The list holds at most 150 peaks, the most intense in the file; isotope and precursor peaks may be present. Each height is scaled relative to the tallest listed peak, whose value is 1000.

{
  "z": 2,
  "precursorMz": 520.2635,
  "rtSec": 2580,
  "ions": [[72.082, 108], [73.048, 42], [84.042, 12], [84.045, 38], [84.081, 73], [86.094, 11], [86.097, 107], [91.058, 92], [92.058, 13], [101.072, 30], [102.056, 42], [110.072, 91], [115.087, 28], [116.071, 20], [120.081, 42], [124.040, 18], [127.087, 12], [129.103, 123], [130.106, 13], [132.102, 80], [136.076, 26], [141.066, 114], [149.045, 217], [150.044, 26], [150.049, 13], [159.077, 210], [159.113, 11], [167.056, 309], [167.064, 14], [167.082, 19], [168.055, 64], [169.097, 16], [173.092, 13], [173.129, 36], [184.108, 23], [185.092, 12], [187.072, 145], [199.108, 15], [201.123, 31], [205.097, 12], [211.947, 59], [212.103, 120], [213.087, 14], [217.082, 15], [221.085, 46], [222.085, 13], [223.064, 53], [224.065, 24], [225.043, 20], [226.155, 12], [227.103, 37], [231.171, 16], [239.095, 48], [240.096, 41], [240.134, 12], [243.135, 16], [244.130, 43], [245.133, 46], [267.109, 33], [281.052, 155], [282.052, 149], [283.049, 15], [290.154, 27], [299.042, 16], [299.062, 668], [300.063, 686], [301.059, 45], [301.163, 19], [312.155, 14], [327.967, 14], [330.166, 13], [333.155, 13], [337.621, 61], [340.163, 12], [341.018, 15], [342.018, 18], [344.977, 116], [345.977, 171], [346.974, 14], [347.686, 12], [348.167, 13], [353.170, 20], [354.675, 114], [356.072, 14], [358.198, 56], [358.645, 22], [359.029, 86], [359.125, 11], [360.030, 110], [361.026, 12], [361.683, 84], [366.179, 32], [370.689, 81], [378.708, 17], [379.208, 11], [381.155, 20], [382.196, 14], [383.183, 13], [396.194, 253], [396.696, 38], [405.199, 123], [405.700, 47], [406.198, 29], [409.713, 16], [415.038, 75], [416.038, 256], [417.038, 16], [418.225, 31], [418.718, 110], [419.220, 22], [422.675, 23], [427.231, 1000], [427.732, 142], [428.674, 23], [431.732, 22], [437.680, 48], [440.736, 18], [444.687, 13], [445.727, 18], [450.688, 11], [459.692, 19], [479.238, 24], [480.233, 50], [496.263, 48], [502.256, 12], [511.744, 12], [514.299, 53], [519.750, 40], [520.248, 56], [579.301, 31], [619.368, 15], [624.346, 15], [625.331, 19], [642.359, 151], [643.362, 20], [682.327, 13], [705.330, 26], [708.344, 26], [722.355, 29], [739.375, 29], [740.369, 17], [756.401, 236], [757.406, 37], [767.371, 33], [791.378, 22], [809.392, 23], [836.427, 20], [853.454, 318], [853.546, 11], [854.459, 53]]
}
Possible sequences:
1. GEPNQRPEL	99%
Modified residues: none | Formula: C43H70N14O16 | Calculated monoisotopic mass: 1038.5094 Da | Precursor error: +2.9 ppm | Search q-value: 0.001 | Protein's organism: Homo sapiens
Fragment assignments: 84.045 = Imm-E-H2O, 86.097 = Imm-L/I, 101.072 = Imm-Q, 102.056 = Imm-E, 132.102 = y1, 159.077 = a2, 187.072 = b2, 243.135 = y2-H2O, 333.155 = b6-NH3^2, 340.163 = int PNQ, 358.198 = y3, 378.708 = y6^2, 379.208 = y6^2 13C, 418.225 = y7-H2O^2, 418.718 = y7-NH3^2, 419.220 = y7-NH3^2 13C, 427.231 = y7^2, 427.732 = y7^2 13C, 496.263 = int PNQR, 514.299 = y4, 624.346 = y5-H2O, 625.331 = y5-NH3, 642.359 = y5, 643.362 = y5 13C, 682.327 = b6, 722.355 = int PNQRPE, 739.375 = y6-NH3, 756.401 = y6, 757.406 = y6 13C, 836.427 = y7-NH3, 853.454 = y7, 854.459 = y7 13C

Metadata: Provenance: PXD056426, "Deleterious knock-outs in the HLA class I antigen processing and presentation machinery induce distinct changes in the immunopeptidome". The sample was sourced from Homo sapiens. HLA-I complexes immunoprecipitated with cross-linked W6/32 antibody from 10^8 cells, C18 desalting, iRT spike-in; Easy-nLC 1200 with 450 mm C18 column, 120 min gradient, Q Exactive HF-X, DDA Top20 and DIA. Conditions of this sample: strain: HAP1; material: cultured cells; extract: HLA class I immunopeptides (W6/32 immunoprecipitation). These are peptides measured without any protease digest. The fragments were produced by HCD.